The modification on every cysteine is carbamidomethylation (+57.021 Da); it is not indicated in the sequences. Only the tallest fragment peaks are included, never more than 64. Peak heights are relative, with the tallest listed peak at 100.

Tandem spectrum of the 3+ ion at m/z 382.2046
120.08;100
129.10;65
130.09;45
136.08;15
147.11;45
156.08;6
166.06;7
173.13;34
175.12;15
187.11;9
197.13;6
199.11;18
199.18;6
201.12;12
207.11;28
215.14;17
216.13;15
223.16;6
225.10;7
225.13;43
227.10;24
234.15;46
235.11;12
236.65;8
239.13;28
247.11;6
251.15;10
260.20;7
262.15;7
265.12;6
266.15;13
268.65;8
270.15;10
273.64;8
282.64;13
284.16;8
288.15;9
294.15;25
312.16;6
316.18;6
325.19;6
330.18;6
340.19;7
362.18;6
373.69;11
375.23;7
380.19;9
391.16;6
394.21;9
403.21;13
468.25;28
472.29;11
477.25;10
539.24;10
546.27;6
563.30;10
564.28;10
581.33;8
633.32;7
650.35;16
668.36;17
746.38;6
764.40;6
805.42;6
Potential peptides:
- PEIHSLSFSK 99%
Modifications: none
Formula: C52H81N13O16
Precursor error: -0.4 ppm
Explained intensity: 70%
Backbone bonds with an ion: 8 of 9
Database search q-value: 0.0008
Precursor neutral mass: 1143.592 Da
Order not fixed by the main ion series: P1-E2
Annotated peaks:
- imm. F, 120.08
- y1-H2O, 129.10
- y2, 234.15
- y1-NH3, 130.09
- y1, 147.11
- internal-SL-CO, 173.13
- internal-SF-CO, 207.11
- y4, 468.25
- b4++, 239.13
- b2, 227.10
- a2, 199.11
- y6, 668.36
- y6-H2O, 650.35
- y2-H2O, 216.13
- b5++, 282.64
- y7++, 403.21
- internal-SF, 235.11
- internal-SL, 201.12
- b7-H2O++, 373.69
- b4, 477.25
- internal-IH, 251.15
- b5, 564.28
- internal-EIH, 380.19
- y7-H2O++, 394.21
- y5, 581.33
- b5-H2O++, 273.64
- internal-HS, 225.10
- b3, 340.19
- internal-EIH-H2O, 362.18
- y7, 805.42
- b6-H2O++, 330.18
- b5-H2O, 546.27
- b7-H2O, 746.38
- internal-IH-CO, 223.16
- b7, 764.40

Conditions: The sample derives from Bombyx mori. Conditions of this sample: material: whole animal; time: egg, freshly laid (white); stage: egg. The protein sample was treated with trypsin for digestion. Mass spectrometer: Orbitrap Exploris 480. Fragmentation method: HCD.